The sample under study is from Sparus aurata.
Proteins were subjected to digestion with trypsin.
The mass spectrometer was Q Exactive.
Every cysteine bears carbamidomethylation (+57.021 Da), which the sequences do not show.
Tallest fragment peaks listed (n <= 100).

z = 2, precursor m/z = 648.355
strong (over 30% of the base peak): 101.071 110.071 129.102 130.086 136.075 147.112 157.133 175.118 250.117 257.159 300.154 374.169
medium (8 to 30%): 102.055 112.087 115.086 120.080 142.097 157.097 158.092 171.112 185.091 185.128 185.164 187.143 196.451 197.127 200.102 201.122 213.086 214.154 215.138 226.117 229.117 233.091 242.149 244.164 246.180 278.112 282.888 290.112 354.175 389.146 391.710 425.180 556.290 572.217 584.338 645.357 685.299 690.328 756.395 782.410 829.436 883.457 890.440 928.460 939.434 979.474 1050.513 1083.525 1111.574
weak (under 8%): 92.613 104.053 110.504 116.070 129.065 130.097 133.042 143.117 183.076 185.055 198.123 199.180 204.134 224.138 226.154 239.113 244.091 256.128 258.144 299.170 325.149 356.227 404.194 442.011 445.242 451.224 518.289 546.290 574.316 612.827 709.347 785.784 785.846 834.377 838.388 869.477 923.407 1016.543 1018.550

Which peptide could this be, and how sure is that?
  ALDLTHAQEAVK | 99%

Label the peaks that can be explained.
101.071: immonium Q
102.055: immonium E
110.071: immonium H
129.102: y1-H2O
130.086: y1-NH3
147.112: y1
157.133: a2
185.128: b2
246.180: y2
300.154: b3
391.710: y7++
556.290: y10++
574.316: y5
612.827: y11++
645.357: y6
782.410: y7
883.457: y8
979.474: b9
1050.513: b10
1111.574: y10

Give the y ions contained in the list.
y1, y2, y5, y6, y7, y8, y10 and y11.

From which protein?
Protein archease (ZBTB8OS, A0A671XGJ0), residues 5 to 16.

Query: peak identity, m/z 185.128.
Assignment for m/z 185.128: b2, i.e. the first 2 residues (AL), charge 1+.